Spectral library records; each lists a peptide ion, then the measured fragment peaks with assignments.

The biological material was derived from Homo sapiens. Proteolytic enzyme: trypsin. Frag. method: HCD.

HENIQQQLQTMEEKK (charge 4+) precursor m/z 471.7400
Masse 1006.5299, Int. 144 (y8)
Masse 950.4344, Int. 311
Masse 893.4427, Int. 142 (y7)
Masse 876.4245, Int. 119 (y7-NH3)
Masse 842.4368, Int. 128
Masse 765.3858, Int. 297 (y6)
Masse 764.3503, Int. 177
Masse 748.3824, Int. 52
Masse 729.4270, Int. 138
Masse 687.8456, Int. 120 (y11-NH3++ isotope)
Masse 687.3467, Int. 119 (y11-NH3++)
Masse 678.8257, Int. 143
Masse 664.3339, Int. 201 (y5)
Masse 635.3093, Int. 162
Masse 625.7934, Int. 472
Masse 623.3131, Int. 442 (y10-NH3++)
Masse 622.8185, Int. 220 (y10-H2O++)
Masse 622.2963, Int. 151 (b5)
Masse 616.7860, Int. 109
Masse 614.3124, Int. 67
Masse 568.2822, Int. 212
Masse 559.2823, Int. 164 (y9-NH3++)
Masse 558.7883, Int. 153 (y9-H2O++)
Masse 536.2397, Int. 58
Masse 533.2968, Int. 181 (y4)
Masse 523.3130, Int. 113
Masse 518.2288, Int. 97 (int(MEEK))
Masse 511.2637, Int. 338
Masse 503.7673, Int. 111 (y8++)
Masse 494.2393, Int. 555 (b4)
Masse 466.2410, Int. 247 (a4)
Masse 438.7120, Int. 115 (y7-NH3++)
Masse 404.2521, Int. 64 (y3)
Masse 389.1858, Int. 57
Masse 381.1523, Int. 879 (b3)
Masse 370.2117, Int. 56 (int(IQQ))
Masse 368.1598, Int. 136
Masse 363.1426, Int. 780 (b3-H2O)
Masse 353.1823, Int. 117
Masse 351.1323, Int. 113
Masse 284.0102, Int. 201
Masse 283.1423, Int. 61
Masse 278.1546, Int. 179
Masse 275.2091, Int. 260 (y2)
Masse 267.1086, Int. 334 (b2)
Masse 257.1259, Int. 67 (int(QQ))
Masse 253.1425, Int. 111
Masse 251.1036, Int. 54
Masse 242.1510, Int. 113 (int(IQ))
Masse 240.0987, Int. 285
Masse 239.1150, Int. 122 (a2)
Masse 233.6253, Int. 209
Masse 233.0939, Int. 70
Masse 225.1116, Int. 138
Masse 187.1088, Int. 64
Masse 186.1245, Int. 67
Masse 147.1135, Int. 278 (y1)
Masse 136.0762, Int. 999
Masse 136.0664, Int. 53
Masse 130.0867, Int. 140 (y1-NH3)
Masse 129.1028, Int. 753 (y1-H2O)
Masse 129.0664, Int. 193
Masse 120.0815, Int. 272
Masse 110.0719, Int. 227 (imm(H))
Match probability: 99%